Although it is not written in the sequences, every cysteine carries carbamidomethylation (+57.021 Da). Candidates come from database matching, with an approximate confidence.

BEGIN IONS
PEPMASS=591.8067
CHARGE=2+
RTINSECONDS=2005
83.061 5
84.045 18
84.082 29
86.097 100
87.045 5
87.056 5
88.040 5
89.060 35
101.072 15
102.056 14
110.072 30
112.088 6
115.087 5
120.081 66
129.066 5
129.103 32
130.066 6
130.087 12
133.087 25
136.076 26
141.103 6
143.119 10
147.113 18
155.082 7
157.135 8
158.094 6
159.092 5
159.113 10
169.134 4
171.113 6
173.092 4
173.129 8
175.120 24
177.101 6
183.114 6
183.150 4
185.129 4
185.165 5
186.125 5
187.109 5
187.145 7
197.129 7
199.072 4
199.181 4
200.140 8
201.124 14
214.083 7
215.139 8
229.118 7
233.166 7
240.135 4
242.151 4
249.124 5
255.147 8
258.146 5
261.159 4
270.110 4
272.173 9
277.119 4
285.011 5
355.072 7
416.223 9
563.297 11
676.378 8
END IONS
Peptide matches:
  SSGFQLFGSPR [very high, 99%]
Modified residues: none; Elemental formula: C53H79N15O16; Precursor mass error: +13.5 ppm; Share of listed intensity explained: 38%; Cleavages seen: 5 of 10; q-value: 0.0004; Organism: Cavia porcellus; Precursor neutral mass: 1181.599 Da
What each peak is: 86.10 (imm L/I); 120.08 (imm F); 175.12 (y1); 84.05 (imm Q-NH3); 101.07 (imm Q); 563.30 (y5); 272.17 (y2); 416.22 (y4); 255.15 (y2-NH3); 676.38 (y6); 214.08 (b3-H2O); 158.09 (y1-NH3); 112.09 (imm R-NH3)

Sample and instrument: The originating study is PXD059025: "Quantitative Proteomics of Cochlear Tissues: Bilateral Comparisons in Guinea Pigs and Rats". The study's record names Rattus norvegicus and Cavia porcellus. Sample details: run type: fraction series; material: cochlea (whole tissue); health: healthy; extract: SDS-PAGE in-gel trypsin digest; fraction: gel slice 3. Proteins were digested with trypsin. Mass spectrometer Q Exactive, fragmentation HCD.